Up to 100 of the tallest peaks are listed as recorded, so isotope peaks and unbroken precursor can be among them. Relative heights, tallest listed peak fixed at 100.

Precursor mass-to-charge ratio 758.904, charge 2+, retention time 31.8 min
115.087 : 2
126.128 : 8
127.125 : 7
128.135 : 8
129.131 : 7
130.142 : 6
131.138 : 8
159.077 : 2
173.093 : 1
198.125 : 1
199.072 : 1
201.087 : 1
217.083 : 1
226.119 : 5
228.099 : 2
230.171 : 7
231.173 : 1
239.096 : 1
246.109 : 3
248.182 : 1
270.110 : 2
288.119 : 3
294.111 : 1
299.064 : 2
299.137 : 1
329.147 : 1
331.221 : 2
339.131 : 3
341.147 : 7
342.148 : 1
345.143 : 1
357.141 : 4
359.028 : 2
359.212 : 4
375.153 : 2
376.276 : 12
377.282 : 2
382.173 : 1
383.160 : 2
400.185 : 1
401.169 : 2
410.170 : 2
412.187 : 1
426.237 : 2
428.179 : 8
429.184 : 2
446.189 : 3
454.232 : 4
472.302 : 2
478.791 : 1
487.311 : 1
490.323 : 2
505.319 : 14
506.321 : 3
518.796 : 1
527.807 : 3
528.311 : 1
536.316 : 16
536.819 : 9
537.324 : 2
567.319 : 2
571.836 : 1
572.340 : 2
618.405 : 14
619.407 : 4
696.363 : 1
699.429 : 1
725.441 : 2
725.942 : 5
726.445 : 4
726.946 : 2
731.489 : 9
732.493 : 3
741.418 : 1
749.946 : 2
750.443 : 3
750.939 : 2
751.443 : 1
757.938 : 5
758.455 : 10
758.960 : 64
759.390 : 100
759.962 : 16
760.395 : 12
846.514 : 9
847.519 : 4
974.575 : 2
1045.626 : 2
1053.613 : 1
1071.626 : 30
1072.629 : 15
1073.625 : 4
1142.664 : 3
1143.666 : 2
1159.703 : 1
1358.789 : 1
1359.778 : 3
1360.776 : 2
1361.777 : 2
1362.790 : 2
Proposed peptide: TGSEAPQDLLEK[+229.1629]
Match probability: 0.99
PTMs: a TMT 6/10/11-plex tag on K12
Explained intensity: 50%
Cleavages seen: 10 of 11
Protein match: Thimet oligopeptidase (Thop1, Q8C1A5)
Taxon: Mus musculus
Precursor neutral mass: 1515.793 Da
Fragment matches: [(126.128, "tag reporter"), (127.125, "tag reporter"), (128.135, "tag reporter"), (129.131, "tag reporter"), (130.142, "tag reporter"), (131.138, "tag reporter"), (159.077, "b(2)"), (173.093, "int. EA-CO"), (198.125, "int. PQ-CO"), (199.072, "int. SE-H2O"), (201.087, "int. EA"), (217.083, "int. SE"), (226.119, "int. PQ"), (228.099, "b(3)-H2O"), (230.171, "tag ion"), (231.173, "tag ion isotope"), (246.109, "b(3)"), (270.110, "int. SEA-H2O"), (288.119, "int. SEA"), (341.147, "int. PQD"), (342.148, "int. PQD isotope"), (345.143, "int. GSEA"), (357.141, "b(4)-H2O"), (375.153, "b(4)"), (376.276, "y(1)"), (377.282, "y(1) isotope"), (412.187, "int. APQD"), (428.179, "b(5)-H2O"), (429.184, "b(5)-H2O isotope"), (446.189, "b(5)"), (454.232, "int. PQDL"), (487.311, "y(2)-H2O"), (505.319, "y(2)"), (506.321, "y(2) isotope"), (527.807, "y(7)-NH3 2+"), (528.311, "y(7)-NH3 2+ isotope"), (536.316, "y(7) 2+"), (536.819, "y(7) 2+ isotope"), (537.324, "y(7) 2+ 2nd isotope"), (567.319, "int. PQDLL"), (571.836, "y(8) 2+"), (572.340, "y(8) 2+ isotope"), (618.405, "y(3)"), (619.407, "y(3) isotope"), (696.363, "int. PQDLLE"), (731.489, "y(4)"), (732.493, "y(4) isotope"), (846.514, "y(5)"), (847.519, "y(5) isotope"), (974.575, "y(6)"), (1053.613, "y(7)-H2O"), (1071.626, "y(7)"), (1072.629, "y(7) isotope"), (1073.625, "y(7) 2nd isotope"), (1142.664, "y(8)"), (1143.666, "y(8) isotope")]

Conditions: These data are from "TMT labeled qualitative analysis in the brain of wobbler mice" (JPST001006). Organism(s): Mus musculus. The study compares brain proteomes of wobbler mice, a model of amyotrophic lateral sclerosis (ALS), with wild-type littermates. Samples were TMT-labelled, pooled and fractionated at high pH; each run is one fraction of the pooled mixture. Recorded for this sample: material: brain; tmt mix: wobbler and wild type; fraction: 12. The sample was digested using trypsin. Instrument of acquisition: Q Exactive.